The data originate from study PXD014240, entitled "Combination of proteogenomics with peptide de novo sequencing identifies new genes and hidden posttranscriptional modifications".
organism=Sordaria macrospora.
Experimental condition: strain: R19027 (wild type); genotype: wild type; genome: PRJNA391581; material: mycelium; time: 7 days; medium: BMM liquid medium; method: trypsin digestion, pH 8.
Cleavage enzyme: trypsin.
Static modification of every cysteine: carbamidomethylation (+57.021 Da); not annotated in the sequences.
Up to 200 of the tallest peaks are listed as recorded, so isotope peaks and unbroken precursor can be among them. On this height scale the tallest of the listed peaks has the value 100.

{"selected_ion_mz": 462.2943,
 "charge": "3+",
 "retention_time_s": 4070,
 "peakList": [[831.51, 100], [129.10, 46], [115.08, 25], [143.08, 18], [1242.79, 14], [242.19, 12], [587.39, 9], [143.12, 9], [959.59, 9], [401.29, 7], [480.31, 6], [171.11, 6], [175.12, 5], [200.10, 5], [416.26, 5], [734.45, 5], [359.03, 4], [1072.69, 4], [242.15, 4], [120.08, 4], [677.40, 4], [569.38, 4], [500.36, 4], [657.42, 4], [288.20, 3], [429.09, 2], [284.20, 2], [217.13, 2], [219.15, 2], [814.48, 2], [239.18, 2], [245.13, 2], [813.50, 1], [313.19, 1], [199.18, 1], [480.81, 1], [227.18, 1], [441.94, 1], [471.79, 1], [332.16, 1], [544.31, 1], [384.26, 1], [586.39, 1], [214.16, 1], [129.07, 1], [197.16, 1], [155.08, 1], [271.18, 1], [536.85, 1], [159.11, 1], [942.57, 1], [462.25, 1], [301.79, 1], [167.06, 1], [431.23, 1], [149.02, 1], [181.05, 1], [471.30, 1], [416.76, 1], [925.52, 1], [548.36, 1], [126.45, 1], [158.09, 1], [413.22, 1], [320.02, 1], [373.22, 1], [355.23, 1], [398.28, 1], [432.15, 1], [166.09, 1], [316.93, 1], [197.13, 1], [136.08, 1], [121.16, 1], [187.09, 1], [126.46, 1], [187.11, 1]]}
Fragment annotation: 175.12: y1 +R, 288.20: y2 +L, 401.29: y3 +L, 500.36: y4 +V, 587.39: y5 +S, 734.45: y6 +F, 831.51: y7 +P, 416.26: y7^2, 959.59: y8 +K, 480.31: y8^2, 1072.69: y9 +L, 536.85: y9^2, 1242.79: y11 +GI, 657.42: y12^2 +A, 143.08: b2 +AA, 200.10: b3 +G, 313.19: b4 +I, 158.09: y1-NH3, 271.18: y2-NH3, 384.26: y3-NH3, 569.38: y5-H2O, 813.50: y7-H2O, 814.48: y7-NH3, 942.57: y8-NH3, 471.30: y8-H2O^2, 471.79: y8-NH3^2, 129.07: int(AG), 143.12: int(GI-CO), 159.11: int(SV-CO), 171.11: int(GI), 187.11: int(SV), 199.18: int(IL-CO), 217.13: int(PF-CO), 227.18: int(IL), 242.15: int(AGI), 242.19: int(LK), 245.13: int(PF), 284.20: int(GIL), 332.16: int(PFS), 373.22: int(KPF), 431.23: int(PFSV), 544.31: int(PFSVL), 120.08: immonium F, 480.81: y8^2+i
Potential peptides:
- AAGILKPFSVLLR (confidence 0.99)
Modified residues: none
Elemental formula: C66H113N17O15
Calculated monoisotopic mass: 1383.8602 Da
Precursor mass error: +0.6 ppm
Protein match: Urease accessory protein (SMACR_07555, A0A8S9A2K3)
Position in protein: 206-218
Organism: Sordaria macrospora
Neutral mass: 1383.861 Da